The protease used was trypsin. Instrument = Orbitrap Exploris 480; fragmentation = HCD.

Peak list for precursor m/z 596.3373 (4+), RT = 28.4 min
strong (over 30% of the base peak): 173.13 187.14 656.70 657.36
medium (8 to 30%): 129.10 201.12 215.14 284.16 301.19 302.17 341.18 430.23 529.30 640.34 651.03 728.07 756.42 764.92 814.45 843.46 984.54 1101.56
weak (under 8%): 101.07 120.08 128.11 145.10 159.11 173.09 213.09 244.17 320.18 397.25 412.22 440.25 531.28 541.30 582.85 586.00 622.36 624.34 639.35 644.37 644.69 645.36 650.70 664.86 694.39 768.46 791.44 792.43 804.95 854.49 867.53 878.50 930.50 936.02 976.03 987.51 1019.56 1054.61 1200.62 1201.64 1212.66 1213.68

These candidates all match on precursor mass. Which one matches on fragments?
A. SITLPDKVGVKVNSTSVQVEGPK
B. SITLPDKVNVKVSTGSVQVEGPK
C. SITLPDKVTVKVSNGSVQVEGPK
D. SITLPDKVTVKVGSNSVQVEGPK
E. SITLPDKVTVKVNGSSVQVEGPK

Which one? E, SITLPDKVTVKVNGSSVQVEGPK.

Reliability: 99%
Annotation:
Imm-Q 101.07
y1-H2O 129.10
a2 173.13
int IT-CO 187.14
b2 201.12
int PD 213.09
int IT 215.14
y2 244.17
b3-H2O 284.16
y3 301.19
b3 302.17
y6-H2O^2 320.18
int PDK 341.18
b4-H2O 397.25
y4-H2O 412.22
y4 430.23
int PDKV 440.25
y5 529.30
int PDKVT 541.30
b11-H2O^2 582.85
y17^3 586.00
y18^3 624.34
y6-H2O 639.35
y19^3 656.70
y6 657.36
y13^2 664.86
y20^3 694.39
y21^3 728.07
y7 756.42
y15^2 764.92
b16-H2O^2 804.95
y16^2 814.45
y8 843.46
b8 854.49
y17^2 878.50
y9 930.50
y18^2 936.02
y19-NH3^2 976.03
y19^2 984.54
y10 987.51
b10 1054.61
y11 1101.56
y12 1200.62